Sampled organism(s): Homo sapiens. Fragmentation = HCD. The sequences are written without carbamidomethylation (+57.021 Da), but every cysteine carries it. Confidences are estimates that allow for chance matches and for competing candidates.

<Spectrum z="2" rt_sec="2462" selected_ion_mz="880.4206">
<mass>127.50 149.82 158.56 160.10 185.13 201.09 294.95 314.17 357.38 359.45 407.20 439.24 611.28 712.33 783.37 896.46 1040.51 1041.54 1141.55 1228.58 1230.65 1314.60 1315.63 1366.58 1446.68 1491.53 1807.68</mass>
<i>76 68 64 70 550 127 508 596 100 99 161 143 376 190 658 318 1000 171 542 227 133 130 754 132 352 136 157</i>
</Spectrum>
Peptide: IAEMSSTGSLATGDYTR (99%)
Modified residues: none | Chemical formula: C72H118N20O29S | Calculated monoisotopic mass: 1758.8094 Da | Bonds covered: 11 of 16 | Protein match: Uridine 5'-monophosphate synthase (UMPS, P11172) | Residues: 368-384 | Observed mass: 1758.827 Da
Marked peaks:
185.13,b2
201.09,int(AE)
314.17,b3
439.24,y3
611.28,y5
712.33,y6
783.37,y7
896.46,y8
1040.51,y10
1141.55,y11
1228.58,y12
1315.63,y13
1446.68,y14